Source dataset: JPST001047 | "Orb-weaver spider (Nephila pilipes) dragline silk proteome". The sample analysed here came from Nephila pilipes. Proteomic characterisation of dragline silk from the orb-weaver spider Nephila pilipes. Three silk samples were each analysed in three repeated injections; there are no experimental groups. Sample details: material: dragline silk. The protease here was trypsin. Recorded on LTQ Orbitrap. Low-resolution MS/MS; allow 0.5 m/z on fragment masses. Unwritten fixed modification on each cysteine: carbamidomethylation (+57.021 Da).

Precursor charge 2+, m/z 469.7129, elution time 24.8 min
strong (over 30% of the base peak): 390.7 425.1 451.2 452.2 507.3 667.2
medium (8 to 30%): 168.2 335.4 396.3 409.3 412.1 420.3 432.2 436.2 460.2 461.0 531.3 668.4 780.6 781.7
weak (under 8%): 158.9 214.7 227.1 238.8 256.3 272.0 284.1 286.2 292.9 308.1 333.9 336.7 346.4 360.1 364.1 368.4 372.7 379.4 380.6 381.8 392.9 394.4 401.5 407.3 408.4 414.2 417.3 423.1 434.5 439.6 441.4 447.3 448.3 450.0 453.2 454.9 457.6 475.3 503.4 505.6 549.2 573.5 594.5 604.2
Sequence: SAICATCR, 0.98
Modified residues: only the fixed ones
Theoretical neutral mass: 937.4110 Da
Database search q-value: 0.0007
Taxon: Nephila pilipes
Measured neutral mass: 937.411 Da
Order taken from the database: S1-A2, C7-R8
Assigned peaks:
335.4	y2
436.2	y3
507.3	y4
667.2	y5
780.6	y6
390.7	y6^2
432.2	b4
503.4	b5
604.2	b6
414.2	b4-H2O
475.3	a5
461.0	p-H2O^2
668.4	y5 iso1
781.7	y6 iso1